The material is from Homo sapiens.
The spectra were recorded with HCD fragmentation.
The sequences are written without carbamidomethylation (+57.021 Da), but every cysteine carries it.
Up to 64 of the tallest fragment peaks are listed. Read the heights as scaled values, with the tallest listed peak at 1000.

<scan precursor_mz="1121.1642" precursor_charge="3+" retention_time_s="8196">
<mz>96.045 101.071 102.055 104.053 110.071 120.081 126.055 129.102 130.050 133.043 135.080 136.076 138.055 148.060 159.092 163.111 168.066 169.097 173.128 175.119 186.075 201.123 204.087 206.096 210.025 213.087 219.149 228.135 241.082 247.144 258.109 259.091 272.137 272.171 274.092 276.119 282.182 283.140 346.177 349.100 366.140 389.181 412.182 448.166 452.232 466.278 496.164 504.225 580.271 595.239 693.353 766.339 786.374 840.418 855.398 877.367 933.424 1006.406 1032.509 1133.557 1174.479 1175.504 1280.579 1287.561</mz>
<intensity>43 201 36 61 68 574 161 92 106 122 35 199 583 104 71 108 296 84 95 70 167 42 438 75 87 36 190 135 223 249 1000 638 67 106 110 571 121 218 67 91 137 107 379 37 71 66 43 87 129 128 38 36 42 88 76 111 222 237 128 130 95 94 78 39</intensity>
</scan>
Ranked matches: {"VFMGCPGQEPALFSTDNDDFTVRN(deam)GETVQE": 0.90}
Mods: deamidation on N24
Molecular formula: C143H213N37O53S2
Calculated monoisotopic mass: 3360.4551 Da
Intensity explained: 61%
Cleavages seen: 11 of 29
Taxon: Homo sapiens
Neutral mass: 3360.471 Da
Interpreted peaks: 101.071 [immonium Q], 102.055 [immonium E], 104.053 [immonium M], 120.081 [immonium F], 130.050 [y_1-H2O+], 133.043 [immonium C(cam)], 148.060 [y_1+], 169.097 [PA internal], 173.128 [TV-CO internal], 201.123 [TV internal], 219.149 [a_2+], 228.135 [VQ internal], 247.144 [b_2+], 258.109 [y_2-H2O+], 259.091 [y_2-NH3+], 272.137 [RN(deam) internal], 276.119 [y_2+], 282.182 [PAL internal], 283.140 [PGQ internal], 349.100 [MGC internal], 412.182 [PGQE internal], 496.164 [FMGC internal], 580.271 [PGQEPA internal], 595.239 [b_5+], 877.367 [b_8+], 933.424 [y_8+], 1006.406 [b_9+], 1032.509 [y_9+], 1133.557 [y_10+], 1174.479 [b_11+], 1287.561 [b_12+]